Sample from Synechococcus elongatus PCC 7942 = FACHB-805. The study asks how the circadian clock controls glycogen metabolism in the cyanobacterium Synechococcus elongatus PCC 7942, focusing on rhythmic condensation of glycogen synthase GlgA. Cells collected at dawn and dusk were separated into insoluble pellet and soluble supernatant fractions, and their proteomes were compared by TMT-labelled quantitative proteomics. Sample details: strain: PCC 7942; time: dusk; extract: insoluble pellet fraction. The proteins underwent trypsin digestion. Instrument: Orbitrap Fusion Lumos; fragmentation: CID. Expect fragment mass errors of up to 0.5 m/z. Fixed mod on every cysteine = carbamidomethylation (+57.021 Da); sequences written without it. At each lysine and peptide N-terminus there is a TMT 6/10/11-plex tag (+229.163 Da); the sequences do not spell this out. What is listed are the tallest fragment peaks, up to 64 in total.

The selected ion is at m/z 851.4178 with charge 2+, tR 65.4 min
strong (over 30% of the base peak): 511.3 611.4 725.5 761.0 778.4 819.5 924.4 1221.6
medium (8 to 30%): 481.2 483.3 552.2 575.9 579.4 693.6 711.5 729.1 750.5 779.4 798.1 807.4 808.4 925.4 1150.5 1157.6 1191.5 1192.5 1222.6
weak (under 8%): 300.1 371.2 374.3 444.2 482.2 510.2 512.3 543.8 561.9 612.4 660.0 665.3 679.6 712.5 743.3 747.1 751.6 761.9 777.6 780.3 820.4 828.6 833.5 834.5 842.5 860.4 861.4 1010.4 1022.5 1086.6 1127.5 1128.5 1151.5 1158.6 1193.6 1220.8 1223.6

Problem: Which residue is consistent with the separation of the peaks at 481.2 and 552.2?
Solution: Observed 71.0, residue mass 71.0, matched to alanine (A).

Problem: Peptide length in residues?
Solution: Length: 15 residues.

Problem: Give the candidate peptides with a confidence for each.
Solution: SGHPGLPM[+15.9949]GAAPMAY
How sure: good
Alternative assignments: SGHPGLP[+15.9949]MGAAPMAY, speculative

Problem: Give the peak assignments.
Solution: 374.3 -> b2+, 481.2 -> y4+, 482.2 -> y4+ isotope, 483.3 -> a3+, 511.3 -> b3+, 512.3 -> b3+ isotope, 552.2 -> y5+, 575.9 -> b10++, 611.4 -> b11++, 665.3 -> b5+, 693.6 -> y14++, 725.5 -> b13++, 750.5 -> a6+, 761.0 -> b14++, 778.4 -> b6+, 779.4 -> b6+ isotope, 842.5 -> parent-H2O++, 924.4 -> y9+, 925.4 -> y9+ isotope, 1022.5 -> b8+, 1150.5 -> b10+, 1151.5 -> b10+ isotope, 1191.5 -> y12+, 1192.5 -> y12+ isotope, 1221.6 -> b11+, 1222.6 -> b11+ isotope

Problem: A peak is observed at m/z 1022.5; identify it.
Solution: m/z 1022.5 is labelled b8+, which refers to the first 8 residues (SGHPGLPM), charge 1+.

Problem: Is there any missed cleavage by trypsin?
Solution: None were missed.